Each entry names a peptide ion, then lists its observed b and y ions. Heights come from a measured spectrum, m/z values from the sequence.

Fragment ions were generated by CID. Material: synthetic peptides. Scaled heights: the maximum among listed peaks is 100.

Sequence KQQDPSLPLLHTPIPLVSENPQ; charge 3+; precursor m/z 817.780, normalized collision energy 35
BEGIN PEAKS
244.129;7 [y_2]
257.161;1 [b_2]
299.153;1 [b_5²⁺]
358.172;3 [y_3]
385.219;1 [b_3]
399.211;1 [b_7²⁺]
487.215;2 [y_4]
500.246;4 [b_4]
504.280;2 [b_9²⁺]
574.247;11 [y_5]
597.299;2 [b_5]
629.351;3 [b_11²⁺]
666.351;3 [y_12²⁺]
673.315;5 [y_6]
679.875;12 [b_12²⁺]
684.331;2 [b_6]
722.893;3 [y_13²⁺]
728.401;7 [b_13²⁺]
779.435;3 [y_14²⁺]
784.943;52 [b_14²⁺]
786.399;12 [y_7]
797.415;7 [b_7]
827.962;1 [y_15²⁺]
833.470;1 [b_15²⁺]
883.452;16 [y_8]
884.504;6 [y_16²⁺]
890.012;13 [b_16²⁺]
894.468;1 [b_8]
939.546;64 [b_17²⁺]
976.546;2 [y_18²⁺]
983.062;11 [b_18²⁺]
996.536;1 [y_9]
1007.552;2 [b_9]
1047.583;16 [b_19²⁺]
1093.589;3 [y_10]
1098.089;2 [y_20²⁺]
1104.605;100 [b_20²⁺]
1120.636;1 [b_10]
1153.131;16 [b_21²⁺]
1162.118;3 [y_21²⁺]
1194.636;1 [y_11]
1257.695;1 [b_11]
1331.695;1 [y_12]
1358.743;2 [b_12]
1444.779;1 [y_13]
1557.864;1 [y_14]
1568.880;1 [b_14]
END PEAKS

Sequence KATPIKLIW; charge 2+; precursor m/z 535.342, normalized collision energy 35
BEGIN PEAKS
200.139;17 [b_2]
205.097;38 [y_1]
256.166;1 [b_5²⁺]
301.187;22 [b_3]
318.181;26 [y_2]
320.213;1 [b_6²⁺]
376.755;10 [b_7²⁺]
385.252;5 [y_6²⁺]
398.240;1 [b_4]
431.265;3 [y_3]
433.297;68 [b_8²⁺]
435.776;7 [y_7²⁺]
471.295;2 [y_8²⁺]
511.324;12 [b_5]
559.360;11 [y_4]
639.419;28 [b_6]
672.444;2 [y_5]
752.503;29 [b_7]
769.497;63 [y_6]
865.587;100 [b_8]
870.545;46 [y_7]
941.582;49 [y_8]
END PEAKS

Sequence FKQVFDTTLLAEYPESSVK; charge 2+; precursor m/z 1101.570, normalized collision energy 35
BEGIN PEAKS
333.213;1 [y_3]
404.229;3 [b_3]
420.245;6 [y_4]
503.298;9 [b_4]
505.245;1 [y_9²⁺]
540.790;1 [b_9²⁺]
549.288;1 [y_5]
597.332;1 [b_10²⁺]
618.330;1 [y_11²⁺]
646.341;49 [y_6]
650.366;9 [b_5]
697.372;1 [b_12²⁺]
719.377;1 [y_13²⁺]
765.393;23 [b_6]
809.404;61 [y_7]
827.430;1 [b_14²⁺]
850.425;1 [y_15²⁺]
866.441;10 [b_7]
891.951;2 [b_15²⁺]
938.447;51 [y_8]
963.988;4 [y_17²⁺]
967.488;16 [b_8]
978.983;1 [b_17²⁺]
1009.484;100 [y_9]
1028.036;4 [y_18²⁺]
1028.517;11 [b_18²⁺]
1080.572;51 [b_9]
1122.568;63 [y_10]
1193.656;60 [b_10]
1235.652;31 [y_11]
1264.694;38 [b_11]
1336.699;23 [y_12]
1393.736;39 [b_12]
1437.747;43 [y_13]
1552.774;31 [y_14]
1556.800;40 [b_13]
1653.852;1 [b_14]
1699.843;32 [y_15]
1782.895;4 [b_15]
1798.911;15 [y_16]
1869.927;3 [b_16]
1926.969;8 [y_17]
1956.959;1 [b_17]
END PEAKS

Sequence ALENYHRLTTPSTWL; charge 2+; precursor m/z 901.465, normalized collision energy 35
BEGIN PEAKS
314.171;1 [b_3]
318.181;5 [y_2]
419.229;4 [y_3]
428.214;3 [b_4]
442.722;1 [b_7²⁺]
499.264;1 [b_8²⁺]
506.261;1 [y_4]
591.277;13 [b_5]
600.312;7 [b_10²⁺]
603.314;100 [y_5]
606.330;2 [y_10²⁺]
648.838;2 [b_11²⁺]
687.862;1 [y_11²⁺]
692.354;12 [b_12²⁺]
704.361;35 [y_6]
728.336;21 [b_6]
742.878;21 [b_13²⁺]
744.883;11 [y_12²⁺]
805.409;28 [y_7]
809.405;12 [y_13²⁺]
835.918;61 [b_14²⁺]
865.947;5 [y_14²⁺]
884.437;28 [b_7]
918.493;3 [y_8]
997.521;28 [b_8]
1074.594;29 [y_9]
1098.569;55 [b_9]
1199.617;94 [b_10]
1211.653;24 [y_10]
1296.670;1 [b_11]
1374.716;4 [y_11]
1383.702;4 [b_12]
1484.749;4 [b_13]
1488.759;2 [y_12]
1617.802;1 [y_13]
1670.828;1 [b_14]
END PEAKS

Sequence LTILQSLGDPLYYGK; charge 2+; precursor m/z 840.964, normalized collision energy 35
BEGIN PEAKS
328.223;4 [b_3]
367.198;24 [y_3]
428.216;1 [y_7²⁺]
441.307;7 [b_4]
513.269;1 [y_9²⁺]
530.261;14 [y_4]
556.785;1 [y_10²⁺]
569.366;8 [b_5]
620.814;3 [y_11²⁺]
643.345;1 [y_5]
656.398;6 [b_6]
677.356;5 [y_12²⁺]
733.898;7 [y_13²⁺]
740.398;49 [y_6]
769.482;17 [b_7]
784.422;1 [y_14²⁺]
826.503;8 [b_8]
855.425;25 [y_7]
912.446;100 [y_8]
941.530;22 [b_9]
1025.530;22 [y_9]
1038.583;1 [b_10]
1112.562;47 [y_10]
1151.667;9 [b_11]
1240.621;22 [y_11]
1314.730;22 [b_12]
1353.705;9 [y_12]
1466.789;1 [y_13]
1477.794;14 [b_13]
1534.815;1 [b_14]
1567.837;1 [y_14]
END PEAKS

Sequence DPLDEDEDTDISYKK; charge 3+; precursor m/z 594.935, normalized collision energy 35
BEGIN PEAKS
213.087;3 [b_2]
263.155;1 [y_4²⁺]
275.208;1 [y_2]
319.697;3 [y_5²⁺]
326.171;7 [b_3]
377.211;1 [y_6²⁺]
427.735;6 [y_7²⁺]
438.271;2 [y_3]
441.198;5 [b_4]
485.248;3 [y_8²⁺]
525.303;8 [y_4]
549.769;7 [y_9²⁺]
570.241;3 [b_5]
607.283;5 [y_10²⁺]
638.387;5 [y_5]
671.804;22 [y_11²⁺]
685.268;3 [b_6]
729.318;100 [y_12²⁺]
753.414;3 [y_6]
785.860;71 [y_13²⁺]
814.310;2 [b_7]
818.847;1 [b_14²⁺]
834.386;2 [y_14²⁺]
854.462;2 [y_7]
929.337;4 [b_8]
969.489;1 [y_8]
1030.385;1 [b_9]
1098.531;1 [y_9]
1145.412;2 [b_10]
1213.558;1 [y_10]
1258.496;1 [b_11]
1342.601;1 [y_11]
1345.528;1 [b_12]
1508.591;1 [b_13]
END PEAKS

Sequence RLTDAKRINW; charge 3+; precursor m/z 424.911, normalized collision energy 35
BEGIN PEAKS
186.124;1 [b_3²⁺]
205.097;2 [y_1]
243.637;1 [b_4²⁺]
270.192;1 [b_2]
279.156;1 [b_5²⁺]
294.666;1 [y_4²⁺]
319.140;1 [y_2]
343.203;1 [b_6²⁺]
358.714;1 [y_5²⁺]
371.240;3 [b_3]
394.232;100 [y_6²⁺]
432.224;1 [y_3]
451.746;1 [y_7²⁺]
477.796;1 [b_8²⁺]
486.267;48 [b_4]
502.270;1 [y_8²⁺]
534.817;14 [b_9²⁺]
557.304;1 [b_5]
558.812;1 [y_9²⁺]
588.325;2 [y_4]
685.399;1 [b_6]
716.420;1 [y_5]
787.457;1 [y_6]
902.484;1 [y_7]
1003.532;1 [y_8]
END PEAKS

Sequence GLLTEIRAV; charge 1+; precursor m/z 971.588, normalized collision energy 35
BEGIN PEAKS
284.197;1 [b_3]
345.224;4 [y_3]
385.245;4 [b_4]
458.309;85 [y_4]
514.287;12 [b_5]
587.351;3 [y_5]
627.371;10 [b_6]
688.399;6 [y_6]
783.472;100 [b_7]
801.483;13 [y_7]
854.509;35 [b_8]
914.567;2 [y_8]
END PEAKS

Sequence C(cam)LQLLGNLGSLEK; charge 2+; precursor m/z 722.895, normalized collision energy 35
BEGIN PEAKS
274.122;5 [b_2]
276.155;2 [y_2]
323.692;1 [y_6²⁺]
389.239;2 [y_3]
402.181;16 [b_3]
409.224;1 [y_8²⁺]
476.271;10 [y_4]
515.265;16 [b_4]
522.308;1 [y_10²⁺]
533.293;14 [y_5]
586.338;4 [y_11²⁺]
628.349;36 [b_5]
642.880;2 [y_12²⁺]
646.377;6 [y_6]
685.370;6 [b_6]
760.420;8 [y_7]
799.413;3 [b_7]
817.441;100 [y_8]
912.497;6 [b_8]
930.525;33 [y_9]
969.519;5 [b_9]
1043.609;18 [y_10]
1056.551;2 [b_10]
1169.635;2 [b_11]
1171.668;14 [y_11]
1284.752;1 [y_12]
1298.677;5 [b_12]
END PEAKS